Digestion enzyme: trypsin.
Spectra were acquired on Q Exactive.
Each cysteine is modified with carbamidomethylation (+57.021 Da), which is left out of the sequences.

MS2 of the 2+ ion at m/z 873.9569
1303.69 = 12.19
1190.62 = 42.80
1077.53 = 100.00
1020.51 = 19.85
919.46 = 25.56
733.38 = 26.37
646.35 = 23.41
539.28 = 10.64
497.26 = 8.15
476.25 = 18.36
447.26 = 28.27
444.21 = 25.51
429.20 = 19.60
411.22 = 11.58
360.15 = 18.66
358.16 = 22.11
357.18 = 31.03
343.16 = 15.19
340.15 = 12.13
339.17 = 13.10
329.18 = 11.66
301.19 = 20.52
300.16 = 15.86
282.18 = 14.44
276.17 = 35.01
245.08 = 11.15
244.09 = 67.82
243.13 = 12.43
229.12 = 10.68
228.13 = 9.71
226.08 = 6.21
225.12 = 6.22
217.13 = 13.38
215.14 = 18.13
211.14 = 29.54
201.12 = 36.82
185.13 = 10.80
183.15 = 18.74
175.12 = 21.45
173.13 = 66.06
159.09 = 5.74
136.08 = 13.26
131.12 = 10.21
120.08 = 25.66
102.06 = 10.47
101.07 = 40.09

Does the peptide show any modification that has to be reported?
None to report.

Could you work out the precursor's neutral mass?
Neutral mass = 2 × (m/z − 1.00728) = 1745.899 Da.

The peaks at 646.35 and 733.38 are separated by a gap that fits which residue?
A gap of 87.03 fits serine (S), residue mass 87.03.

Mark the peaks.
- 101.07: imm(Q)
- 102.06: imm(E)
- 159.09: imm(W)
- 173.13: a2
- 175.12: y1
- 185.13: int. IA
- 201.12: b2
- 228.13: int. VQ
- 229.12: int. DL
- 244.09: int. QD
- 276.17: y2
- 301.19: a3
- 329.18: b3
- 343.16: int. VQD
- 357.18: int. QDL
- 444.21: b4
- 476.25: y4
- 539.28: b5-18
- 646.35: y6
- 733.38: y7
- 919.46: y8
- 1020.51: y9
- 1077.53: y10
- 1190.62: y11
- 1303.69: y12

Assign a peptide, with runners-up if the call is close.
TVQDLLGTWSGIAETR
Certainty: 99%
Alternative assignments: none

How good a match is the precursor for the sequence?
The mass error is +2.5 ppm, as the calculated m/z is 873.9547.

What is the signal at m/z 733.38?
m/z 733.38 is labelled y7, which refers to the last 7 residues (SGIAETR), charge 1+.